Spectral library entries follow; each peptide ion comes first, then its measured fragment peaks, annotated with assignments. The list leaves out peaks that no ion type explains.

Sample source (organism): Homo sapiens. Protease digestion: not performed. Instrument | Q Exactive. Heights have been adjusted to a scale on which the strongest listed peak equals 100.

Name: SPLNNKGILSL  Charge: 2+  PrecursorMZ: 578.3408
132.102 59 y1
157.097 37 a2
185.092 34 b2
201.123 27 y2-H2O
219.134 100 y2
298.177 11 b3
332.219 10 y3
412.218 9 b4
439.234 7 internal PLNN
469.277 8 b9^2
525.818 7 y10-H2O^2
526.262 7 b5
654.361 10 b6
711.381 19 b7
744.463 8 y7
796.469 38 a8
807.439 14 b8-NH3
824.464 82 b8
858.506 45 y8
937.540 63 b9
971.590 24 y9
1024.578 12 b10
1068.637 26 y10
Certainty: 99%

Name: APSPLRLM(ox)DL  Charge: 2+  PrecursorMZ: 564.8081
132.102 2 y1
141.102 16 a2
157.097 6 internal PS-CO
169.097 15 b2
185.092 10 internal PS
238.119 2 b3-H2O
247.129 4 y2
256.129 9 b3
394.164 1 y3
532.808 1 precursor-CH4SO^2
599.348 1 y5-CH4SO
622.364 2 b6
627.366 1 internal PLRLM(ox)
663.350 5 y5
712.434 1 y6-CH4SO
735.451 1 b7
742.392 10 internal PLRLM(ox)D
776.434 6 y6
809.489 28 y7-CH4SO
873.485 100 y7
882.489 5 b8
896.520 28 y8-CH4SO
942.505 10 y8-H2O
960.518 64 y8
993.572 10 y9-CH4SO
997.510 4 b9
1057.571 39 y9
1128.606 9 precursor
Certainty: 99%

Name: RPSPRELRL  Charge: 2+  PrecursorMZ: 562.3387
401.288 1 y3
553.338 3 precursor-H2O^2
594.348 1 b5
950.545 7 y8-NH3
967.571 2 y8
975.551 2 b8-NH3
992.574 21 b8
1123.677 100 precursor
Certainty: 99%